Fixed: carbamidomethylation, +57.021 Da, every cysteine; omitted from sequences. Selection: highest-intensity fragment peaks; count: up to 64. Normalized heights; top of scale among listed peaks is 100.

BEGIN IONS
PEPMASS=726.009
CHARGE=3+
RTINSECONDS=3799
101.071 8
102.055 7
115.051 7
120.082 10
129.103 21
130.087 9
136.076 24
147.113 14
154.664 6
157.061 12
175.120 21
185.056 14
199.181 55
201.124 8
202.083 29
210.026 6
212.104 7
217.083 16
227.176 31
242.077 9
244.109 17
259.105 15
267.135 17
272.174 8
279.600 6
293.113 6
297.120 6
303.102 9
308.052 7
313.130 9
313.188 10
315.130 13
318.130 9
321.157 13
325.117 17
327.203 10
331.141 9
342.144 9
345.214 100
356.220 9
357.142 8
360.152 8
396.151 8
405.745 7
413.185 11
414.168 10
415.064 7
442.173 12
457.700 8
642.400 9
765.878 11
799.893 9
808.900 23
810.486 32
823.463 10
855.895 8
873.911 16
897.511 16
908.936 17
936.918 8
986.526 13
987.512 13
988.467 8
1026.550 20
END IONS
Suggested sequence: SNGTAESSNGDAVYHDLIPTK
Certainty: 90%
Runners-up: none in contention
Formula: C91H142N26O36
Calculated monoisotopic mass: 2175.0080 Da
Explained intensity: 40%
Bond coverage: 8 of 20
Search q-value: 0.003
Observed mass: 2175.005 Da
Assigned peaks:
y3: 345.214
b2: 202.083
Imm-Y: 136.076
y15^2: 808.900
y1-18: 129.103
y17^2: 908.936
b3: 259.105
b2-17: 185.056
y1: 147.113
y8: 986.526
b5-18: 413.185
y7: 823.463
b5-17: 414.168
y3-18: 327.203
b4-18: 342.144
y1-17: 130.087
y15-18^2: 799.893
b3-17: 242.077
b4: 360.152
Imm-E: 102.055

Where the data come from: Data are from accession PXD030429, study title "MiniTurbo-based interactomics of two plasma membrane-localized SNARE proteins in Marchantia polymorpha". The sample comes from Marchantia polymorpha. Peptides were generated by digestion with trypsin. The instrument was Q Exactive, and the fragmentation method was HCD.